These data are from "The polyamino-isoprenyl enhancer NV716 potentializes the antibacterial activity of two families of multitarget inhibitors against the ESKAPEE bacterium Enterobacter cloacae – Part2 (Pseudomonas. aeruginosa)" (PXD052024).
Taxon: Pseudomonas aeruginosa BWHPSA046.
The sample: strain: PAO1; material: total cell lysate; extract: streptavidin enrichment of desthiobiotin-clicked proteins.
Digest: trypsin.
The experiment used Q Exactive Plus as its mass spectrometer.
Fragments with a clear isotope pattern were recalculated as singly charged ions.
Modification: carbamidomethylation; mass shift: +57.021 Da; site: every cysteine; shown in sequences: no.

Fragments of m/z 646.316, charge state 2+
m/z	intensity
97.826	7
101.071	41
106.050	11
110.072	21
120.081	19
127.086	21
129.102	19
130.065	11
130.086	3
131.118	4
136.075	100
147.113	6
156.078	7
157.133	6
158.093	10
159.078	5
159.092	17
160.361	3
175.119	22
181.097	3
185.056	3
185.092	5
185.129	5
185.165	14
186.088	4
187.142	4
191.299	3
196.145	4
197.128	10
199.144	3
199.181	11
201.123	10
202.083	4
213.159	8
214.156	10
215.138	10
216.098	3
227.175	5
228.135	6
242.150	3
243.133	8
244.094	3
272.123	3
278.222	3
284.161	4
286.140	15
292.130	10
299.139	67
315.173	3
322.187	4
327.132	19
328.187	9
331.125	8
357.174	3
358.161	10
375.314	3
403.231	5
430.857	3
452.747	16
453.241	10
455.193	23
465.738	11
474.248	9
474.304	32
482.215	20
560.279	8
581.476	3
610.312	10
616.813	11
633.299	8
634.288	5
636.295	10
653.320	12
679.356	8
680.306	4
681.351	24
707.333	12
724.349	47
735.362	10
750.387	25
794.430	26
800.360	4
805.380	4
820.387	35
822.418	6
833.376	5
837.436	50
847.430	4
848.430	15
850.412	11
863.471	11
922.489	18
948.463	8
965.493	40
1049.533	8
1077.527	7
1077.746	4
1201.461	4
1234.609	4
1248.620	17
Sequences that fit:
1. YYQIAK(+43.01)CFR	0.90
Modifications: carbamylation on K6
Intensity explained: 41%
Protein's organism: Pseudomonas aeruginosa
Observed mass: 1290.617 Da
Residues whose order the peaks leave open: none
Annotation: 175.119 = y1; 322.187 = y2; 482.215 = y3; 653.320 = y4; 724.349 = y5; 837.436 = y6; 965.493 = y7; 327.132 = b2; 455.193 = b3; 158.093 = y1-NH3; 636.295 = y4-NH3; 707.333 = y5-NH3; 948.463 = y7-NH3; 299.139 = a2; 101.071 = Imm-Q; 120.081 = Imm-F; 136.075 = Imm-Y